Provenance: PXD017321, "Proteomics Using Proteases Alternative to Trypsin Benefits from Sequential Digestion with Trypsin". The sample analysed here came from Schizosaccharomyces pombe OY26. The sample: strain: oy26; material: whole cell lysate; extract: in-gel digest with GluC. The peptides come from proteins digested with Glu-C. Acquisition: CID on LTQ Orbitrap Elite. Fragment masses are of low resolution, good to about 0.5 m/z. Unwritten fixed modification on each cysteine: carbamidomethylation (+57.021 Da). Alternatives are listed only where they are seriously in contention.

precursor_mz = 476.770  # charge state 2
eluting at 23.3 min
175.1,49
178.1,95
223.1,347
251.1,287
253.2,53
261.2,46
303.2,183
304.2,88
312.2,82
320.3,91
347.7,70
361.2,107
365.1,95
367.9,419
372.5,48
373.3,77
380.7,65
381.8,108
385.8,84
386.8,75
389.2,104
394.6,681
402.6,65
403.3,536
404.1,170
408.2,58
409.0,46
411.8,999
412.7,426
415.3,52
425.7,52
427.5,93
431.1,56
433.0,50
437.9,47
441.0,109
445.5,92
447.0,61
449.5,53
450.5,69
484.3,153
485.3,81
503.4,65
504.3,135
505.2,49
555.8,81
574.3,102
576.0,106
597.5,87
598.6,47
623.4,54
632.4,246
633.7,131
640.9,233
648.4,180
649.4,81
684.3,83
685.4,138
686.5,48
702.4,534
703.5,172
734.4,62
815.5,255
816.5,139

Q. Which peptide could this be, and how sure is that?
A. HIQRAKAE, 98%

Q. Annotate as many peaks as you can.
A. y5 (574.3), y6 (702.4), y7 (815.5), b2 (251.1), b6 (734.4), b6^2+ (367.9), b7^2+ (403.3), y6-H2O (684.3), y6-NH3 (685.4), b3-H2O (361.2), a2 (223.1), y6-NH3 isotope (686.5), y6 isotope (703.5), y7 isotope (816.5)

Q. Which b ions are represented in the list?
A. b2, b6 and b7.